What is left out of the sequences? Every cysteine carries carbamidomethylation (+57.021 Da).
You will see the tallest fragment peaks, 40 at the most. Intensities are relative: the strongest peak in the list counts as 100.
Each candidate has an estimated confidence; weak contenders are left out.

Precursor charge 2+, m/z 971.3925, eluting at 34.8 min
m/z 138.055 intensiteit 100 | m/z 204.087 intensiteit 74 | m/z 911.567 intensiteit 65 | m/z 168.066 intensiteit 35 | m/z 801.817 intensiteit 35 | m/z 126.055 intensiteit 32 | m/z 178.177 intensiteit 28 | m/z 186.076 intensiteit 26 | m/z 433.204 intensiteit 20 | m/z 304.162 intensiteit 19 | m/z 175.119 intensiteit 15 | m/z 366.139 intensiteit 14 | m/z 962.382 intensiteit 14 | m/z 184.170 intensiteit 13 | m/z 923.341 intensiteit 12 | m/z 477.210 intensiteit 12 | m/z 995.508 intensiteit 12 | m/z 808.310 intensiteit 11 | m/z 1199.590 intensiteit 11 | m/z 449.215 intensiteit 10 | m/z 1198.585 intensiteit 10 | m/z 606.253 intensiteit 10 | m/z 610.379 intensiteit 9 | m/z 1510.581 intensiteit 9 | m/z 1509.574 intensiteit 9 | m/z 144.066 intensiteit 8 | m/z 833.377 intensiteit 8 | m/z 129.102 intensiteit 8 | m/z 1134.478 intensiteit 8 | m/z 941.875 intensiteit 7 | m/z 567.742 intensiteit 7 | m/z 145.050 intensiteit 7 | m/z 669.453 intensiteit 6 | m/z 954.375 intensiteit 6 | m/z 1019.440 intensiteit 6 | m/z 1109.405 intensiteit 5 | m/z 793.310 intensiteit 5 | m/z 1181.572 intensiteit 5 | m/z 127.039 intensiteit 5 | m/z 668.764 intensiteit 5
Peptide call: [Gln->pyro-Glu]-QLDHESDDADREDEER
How sure: very high
Modified residues: cyclisation to pyroglutamate on the N-terminus
Error: +4.3 ppm
Cleavages seen: 9 of 15
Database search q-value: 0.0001
Protein's organism: Mus musculus
Neutral mass: 1940.770 Da
Residues whose order the peaks leave open: Q1-D3, S6-D7, A9-D10, R11-D13
Fragment matches:
m/z 138.055 intensiteit 100 "unassigned" | m/z 204.087 intensiteit 74 "unassigned" | m/z 911.567 intensiteit 65 "unassigned" | m/z 168.066 intensiteit 35 "unassigned" | m/z 801.817 intensiteit 35 "y13^2+" | m/z 126.055 intensiteit 32 "unassigned" | m/z 178.177 intensiteit 28 "unassigned" | m/z 186.076 intensiteit 26 "unassigned" | m/z 433.204 intensiteit 20 "y3" | m/z 304.162 intensiteit 19 "y2" | m/z 175.119 intensiteit 15 "y1" | m/z 366.139 intensiteit 14 "unassigned" | m/z 962.382 intensiteit 14 "parent-H2O^2+" | m/z 184.170 intensiteit 13 "unassigned" | m/z 923.341 intensiteit 12 "b8" | m/z 477.210 intensiteit 12 "b4" | m/z 995.508 intensiteit 12 "unassigned" | m/z 808.310 intensiteit 11 "b7" | m/z 1199.590 intensiteit 11 "unassigned" | m/z 449.215 intensiteit 10 "a4" | m/z 1198.585 intensiteit 10 "unassigned" | m/z 606.253 intensiteit 10 "b5" | m/z 610.379 intensiteit 9 "unassigned" | m/z 1510.581 intensiteit 9 "b13 isotope" | m/z 1509.574 intensiteit 9 "b13" | m/z 144.066 intensiteit 8 "unassigned" | m/z 833.377 intensiteit 8 "y6" | m/z 129.102 intensiteit 8 "unassigned" | m/z 1134.478 intensiteit 8 "unassigned" | m/z 941.875 intensiteit 7 "unassigned" | m/z 567.742 intensiteit 7 "y9^2+" | m/z 145.050 intensiteit 7 "unassigned" | m/z 669.453 intensiteit 6 "unassigned" | m/z 954.375 intensiteit 6 "unassigned" | m/z 1019.440 intensiteit 6 "y8" | m/z 1109.405 intensiteit 5 "b10" | m/z 793.310 intensiteit 5 "y13-NH3^2+" | m/z 1181.572 intensiteit 5 "unassigned" | m/z 127.039 intensiteit 5 "unassigned" | m/z 668.764 intensiteit 5 "y11^2+"

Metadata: Sample conditions: organism: Mus musculus; material: brain; treatment: hexosaminidase. Peptides were generated by digestion with trypsin. Instrument used: Orbitrap Fusion Lumos. Fragmentation used: HCD.